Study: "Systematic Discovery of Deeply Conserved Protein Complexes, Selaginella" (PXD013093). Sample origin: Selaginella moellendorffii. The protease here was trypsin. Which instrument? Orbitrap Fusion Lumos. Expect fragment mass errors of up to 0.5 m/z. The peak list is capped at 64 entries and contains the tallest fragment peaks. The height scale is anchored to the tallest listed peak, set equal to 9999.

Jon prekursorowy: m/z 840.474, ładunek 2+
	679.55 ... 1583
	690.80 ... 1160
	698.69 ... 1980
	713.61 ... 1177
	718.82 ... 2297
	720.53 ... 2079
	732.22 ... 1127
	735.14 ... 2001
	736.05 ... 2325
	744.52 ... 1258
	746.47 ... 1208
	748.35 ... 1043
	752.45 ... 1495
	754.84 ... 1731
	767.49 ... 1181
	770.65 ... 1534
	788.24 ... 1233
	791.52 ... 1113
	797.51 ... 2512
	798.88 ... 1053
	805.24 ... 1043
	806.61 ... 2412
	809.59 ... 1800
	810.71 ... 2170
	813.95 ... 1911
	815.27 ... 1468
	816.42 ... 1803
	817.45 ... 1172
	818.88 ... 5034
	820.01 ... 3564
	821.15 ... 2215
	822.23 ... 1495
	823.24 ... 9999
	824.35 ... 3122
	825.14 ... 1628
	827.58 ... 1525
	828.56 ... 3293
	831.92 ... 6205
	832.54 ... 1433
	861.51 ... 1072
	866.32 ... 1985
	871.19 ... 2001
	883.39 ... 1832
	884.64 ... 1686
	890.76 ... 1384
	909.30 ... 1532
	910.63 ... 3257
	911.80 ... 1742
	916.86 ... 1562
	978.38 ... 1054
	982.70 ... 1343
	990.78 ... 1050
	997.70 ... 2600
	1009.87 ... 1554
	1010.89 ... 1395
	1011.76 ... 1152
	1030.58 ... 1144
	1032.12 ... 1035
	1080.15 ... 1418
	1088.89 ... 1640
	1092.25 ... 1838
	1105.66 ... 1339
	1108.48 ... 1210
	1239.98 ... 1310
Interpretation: GLAEATQVLVYFAVAK
Assignment confidence: good
Not ruled out: -
Theoretical neutral mass: 1678.9294 Da
Intensity explained: 13%
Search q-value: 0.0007
Protein: Ketopantoate reductase C-terminal domain-containing protein (SELMODRAFT_169446, D8R8X1)
Observed mass: 1678.933 Da
Annotated peaks: b8-H2O = 752.45; y7 = 797.51; precursor-H2O++ = 831.92; y8 = 910.63; y8 M+1 = 911.80; b10 = 982.70